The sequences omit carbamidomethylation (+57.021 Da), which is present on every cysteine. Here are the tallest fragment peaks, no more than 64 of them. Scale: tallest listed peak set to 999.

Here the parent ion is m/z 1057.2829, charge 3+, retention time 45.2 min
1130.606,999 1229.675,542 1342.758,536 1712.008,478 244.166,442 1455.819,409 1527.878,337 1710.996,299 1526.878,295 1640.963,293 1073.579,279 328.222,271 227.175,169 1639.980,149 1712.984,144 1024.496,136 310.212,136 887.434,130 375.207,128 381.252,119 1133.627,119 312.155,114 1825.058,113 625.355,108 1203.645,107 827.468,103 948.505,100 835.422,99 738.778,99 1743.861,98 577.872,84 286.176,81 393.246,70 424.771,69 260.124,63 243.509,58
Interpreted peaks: 244.166 = y2 +PK | 375.207 = y3 +M | 625.355 = y5 +HL | 1073.579 = y9 | 1130.606 = y10 +G | 1229.675 = y11 +V | 1342.758 = y12 +L | 1526.878 = y14 +AL | 1639.980 = y15 +I | 1710.996 = y16 +A | 227.175 = b2 +LI | 328.222 = b3 +T | 948.505 = b9 | 310.212 = b3-H2O | 381.252 = b4-H2O | 260.124 = internal TAS | 286.176 = internal ITA | 1527.878 = y14 13C | 1712.008 = y16 13C
Candidate: LITASSFVETLALIAIALLVGTFLSHLMPK 0.90
Modified residues: none | Calculated mass: 3168.8236 Da | Precursor mass error: +1.0 ppm | Intensity explained: 71% | Backbone bonds with an ion: 13 of 29 | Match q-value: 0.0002 | Precursor neutral mass: 3168.827 Da | Order not fixed by the main ion series: A4-E9, T10-I14, A17-L18, T22-S25, H26-L27, P29-K30

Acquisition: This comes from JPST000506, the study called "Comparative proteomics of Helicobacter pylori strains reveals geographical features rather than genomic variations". Recorded for this sample: organism: Helicobacter pylori. Protease for the digest: trypsin.